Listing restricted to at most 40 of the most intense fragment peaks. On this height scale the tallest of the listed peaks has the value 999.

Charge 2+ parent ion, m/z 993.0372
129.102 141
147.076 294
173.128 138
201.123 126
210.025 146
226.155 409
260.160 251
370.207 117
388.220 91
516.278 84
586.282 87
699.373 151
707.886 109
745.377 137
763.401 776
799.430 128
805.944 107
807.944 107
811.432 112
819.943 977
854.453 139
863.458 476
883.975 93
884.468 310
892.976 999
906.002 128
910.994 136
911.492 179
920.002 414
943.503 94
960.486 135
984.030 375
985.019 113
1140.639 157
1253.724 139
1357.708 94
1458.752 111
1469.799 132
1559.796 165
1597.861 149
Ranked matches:
1) VTPKTTGARVELSEQQLQ	99%
PTMs: none
Error: +0.5 ppm
Matched intensity: 64%
Backbone bonds with an ion: 11 of 17
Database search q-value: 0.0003
Source protein: 2',3'-cyclic-nucleotide 3'-phosphodiesterase (CNP, P09543)
Location: 291-308
Precursor neutral mass: 1984.060 Da
Order not shown by the fragments: P3-K4, G7-E11, S13-E14
Peak assignments: 147.08 y1 +Q; 260.16 y2 +L; 388.22 y3 +Q; 516.28 y4 +Q; 1357.71 y12; 1458.75 y13 +T; 1559.80 y14 +T; 892.98 y16^2 +PK; 943.50 y17^2 +T; 201.12 b2 +VT; 1140.64 b11; 1253.72 b12 +L; 1469.80 b14 +SE; 1597.86 b15 +Q; 799.43 b15^2; 863.46 b16^2 +Q; 920.00 b17^2 +L; 370.21 y3-H2O; 883.98 y16-H2O^2; 884.47 y16-NH3^2; 854.45 b16-H2O^2; 910.99 b17-H2O^2; 911.49 b17-NH3^2; 173.13 a2; 984.03 parent-H2O^2; 226.16 internal-PK

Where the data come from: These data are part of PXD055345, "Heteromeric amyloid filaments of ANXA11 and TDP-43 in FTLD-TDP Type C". Organism of origin: Homo sapiens. Sample details: material: prefrontal cortex, sarkosyl-insoluble filament extract; clinical group: FTLD-TDP type C; extract: sarkosyl-insoluble, chymotrypsin digest; fraction: 2. The peptides come from proteins digested with chymotrypsin. Setup: Q Exactive Plus, HCD.